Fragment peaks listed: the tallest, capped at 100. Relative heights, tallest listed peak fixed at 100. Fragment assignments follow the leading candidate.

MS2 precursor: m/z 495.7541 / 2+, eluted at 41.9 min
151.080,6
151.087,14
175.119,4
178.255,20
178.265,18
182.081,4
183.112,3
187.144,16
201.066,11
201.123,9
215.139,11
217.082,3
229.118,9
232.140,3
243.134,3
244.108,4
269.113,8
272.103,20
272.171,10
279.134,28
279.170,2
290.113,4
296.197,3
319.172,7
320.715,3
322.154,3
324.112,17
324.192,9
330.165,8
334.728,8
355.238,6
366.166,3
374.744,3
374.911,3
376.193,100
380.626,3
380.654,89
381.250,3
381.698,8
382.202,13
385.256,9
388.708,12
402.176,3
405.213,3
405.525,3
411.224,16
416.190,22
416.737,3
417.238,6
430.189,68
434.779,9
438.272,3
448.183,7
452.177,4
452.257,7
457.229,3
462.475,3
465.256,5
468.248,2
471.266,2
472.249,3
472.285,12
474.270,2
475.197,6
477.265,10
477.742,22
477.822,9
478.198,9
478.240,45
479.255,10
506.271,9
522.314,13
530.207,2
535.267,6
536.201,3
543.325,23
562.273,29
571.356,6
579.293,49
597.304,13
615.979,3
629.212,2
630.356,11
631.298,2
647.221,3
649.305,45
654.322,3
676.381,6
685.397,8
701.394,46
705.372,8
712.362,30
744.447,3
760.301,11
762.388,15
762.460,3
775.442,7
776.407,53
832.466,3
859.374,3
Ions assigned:
- 175.119: y1 +R
- 232.140: y2 +G
- 319.172: y3 +S
- 376.193: y4 +G
- 562.273: y5 +W
- 649.305: y6 +S
- 762.388: y7 +I
- 381.698: y7^2+
- 229.118: b2 +EV
- 631.298: y6-H2O
- 324.192: b3-H2O
- 411.224: b4-H2O
- 597.304: b5-H2O
- 654.322: b6-H2O
- 201.123: a2
Peptide candidates:
* EVISWGSGR (very strong)
Modifications: none; Theoretical neutral mass: 989.4930 Da; Error: +0.6 ppm; Share of listed intensity explained: 22%; Bond coverage: 7 of 8; Protein match: Ataxin-2 (ATXN2, Q99700); Taxon: Homo sapiens; Order taken from the database: E1-V2

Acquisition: organism=Homo sapiens. Sample conditions: material: brain tumor tissue; clinical group: medulloblastoma; extract: HLA class I immunoprecipitation (W6/32). A protease was not used on the sample before the peptides were measured. Instrument and fragmentation method: Orbitrap Fusion Lumos, CID.